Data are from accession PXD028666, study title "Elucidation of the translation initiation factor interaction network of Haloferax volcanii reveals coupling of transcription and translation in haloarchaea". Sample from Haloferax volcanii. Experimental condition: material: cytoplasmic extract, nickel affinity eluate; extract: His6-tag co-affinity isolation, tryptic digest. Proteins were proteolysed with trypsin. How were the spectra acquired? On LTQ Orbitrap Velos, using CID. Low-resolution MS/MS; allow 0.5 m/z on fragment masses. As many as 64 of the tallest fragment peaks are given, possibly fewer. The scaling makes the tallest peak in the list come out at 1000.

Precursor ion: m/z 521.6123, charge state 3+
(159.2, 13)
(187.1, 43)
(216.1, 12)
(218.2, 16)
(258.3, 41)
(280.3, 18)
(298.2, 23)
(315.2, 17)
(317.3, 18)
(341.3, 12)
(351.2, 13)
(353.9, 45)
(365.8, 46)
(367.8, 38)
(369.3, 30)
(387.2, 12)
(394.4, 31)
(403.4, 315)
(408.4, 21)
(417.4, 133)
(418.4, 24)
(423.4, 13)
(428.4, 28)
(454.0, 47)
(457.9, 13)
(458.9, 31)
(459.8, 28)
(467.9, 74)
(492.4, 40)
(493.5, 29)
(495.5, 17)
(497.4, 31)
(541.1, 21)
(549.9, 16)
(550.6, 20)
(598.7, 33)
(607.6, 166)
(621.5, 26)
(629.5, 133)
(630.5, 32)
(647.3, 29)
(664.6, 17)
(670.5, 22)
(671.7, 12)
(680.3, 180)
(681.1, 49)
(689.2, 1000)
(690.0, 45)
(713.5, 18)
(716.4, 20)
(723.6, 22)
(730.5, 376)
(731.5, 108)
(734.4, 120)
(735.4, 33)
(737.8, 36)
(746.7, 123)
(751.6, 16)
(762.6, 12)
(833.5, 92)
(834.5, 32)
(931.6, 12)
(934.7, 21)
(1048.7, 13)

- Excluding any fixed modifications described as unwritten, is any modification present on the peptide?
  The answer is no.

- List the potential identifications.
  ADYDRLVTNPTVAK [0.99]

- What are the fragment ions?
  258.3 = y(5)++ | 629.5 = y(6) | 730.5 = y(7) | 365.8 = y(7)++ | 607.6 = y(11)++ | 689.2 = y(12)++ | 746.7 = y(13)++ | 187.1 = b(2) | 621.5 = b(5) | 734.4 = b(6) | 367.8 = b(6)++ | 833.5 = b(7) | 417.4 = b(7)++ | 467.9 = b(8)++ | 497.4 = y(5)-H2O | 408.4 = b(7)-H2O++ | 680.3 = y(12)-H2O++ or y(12)-NH3++ | 630.5 = y(6) 13C | 731.5 = y(7) 13C | 735.4 = b(6) 13C | 834.5 = b(7) 13C

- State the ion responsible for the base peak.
  It is y(12)++ at m/z 689.2: the last 12 residues (YDRLVTNPTVAK), charge 2+.